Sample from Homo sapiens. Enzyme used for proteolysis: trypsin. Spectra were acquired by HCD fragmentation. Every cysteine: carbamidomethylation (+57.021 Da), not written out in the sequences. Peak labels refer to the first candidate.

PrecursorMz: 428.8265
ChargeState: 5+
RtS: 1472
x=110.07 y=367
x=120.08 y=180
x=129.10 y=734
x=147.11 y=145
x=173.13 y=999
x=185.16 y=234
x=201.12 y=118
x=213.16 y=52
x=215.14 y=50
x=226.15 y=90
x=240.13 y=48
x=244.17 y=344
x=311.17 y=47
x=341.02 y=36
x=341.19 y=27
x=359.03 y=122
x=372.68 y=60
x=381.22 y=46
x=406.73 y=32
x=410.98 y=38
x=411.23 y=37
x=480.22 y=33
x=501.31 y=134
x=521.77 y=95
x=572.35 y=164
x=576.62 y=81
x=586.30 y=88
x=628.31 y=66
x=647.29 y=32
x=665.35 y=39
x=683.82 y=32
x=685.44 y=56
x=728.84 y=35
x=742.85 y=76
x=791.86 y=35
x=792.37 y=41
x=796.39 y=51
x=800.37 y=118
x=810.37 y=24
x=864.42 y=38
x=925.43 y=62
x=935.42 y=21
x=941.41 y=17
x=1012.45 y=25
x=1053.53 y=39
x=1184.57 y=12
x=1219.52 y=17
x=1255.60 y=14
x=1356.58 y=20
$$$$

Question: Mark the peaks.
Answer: 147.11 [y1] | 244.17 [y2] | 381.22 [y3] | 665.35 [y5] | 796.39 [y6] | 925.43 [y7] | 1053.53 [y8] | 1184.57 [y9] | 1255.60 [y10] | 628.31 [y10^2] | 800.37 [y13^2] | 864.42 [y14^2] | 576.62 [y14^3] | 201.12 [b2] | 129.10 [y1-H2O] | 226.15 [y2-H2O] | 683.82 [y11-NH3^2] | 791.86 [y13-NH3^2] | 173.13 [a2] | 185.16 [int LV-CO] | 213.16 [int LV] | 110.07 [Imm-H] | 120.08 [Imm-F] | 792.37 [y13-NH3^2+i]

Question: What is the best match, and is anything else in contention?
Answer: SILVKDTQAMKEMHFHPK [0.99]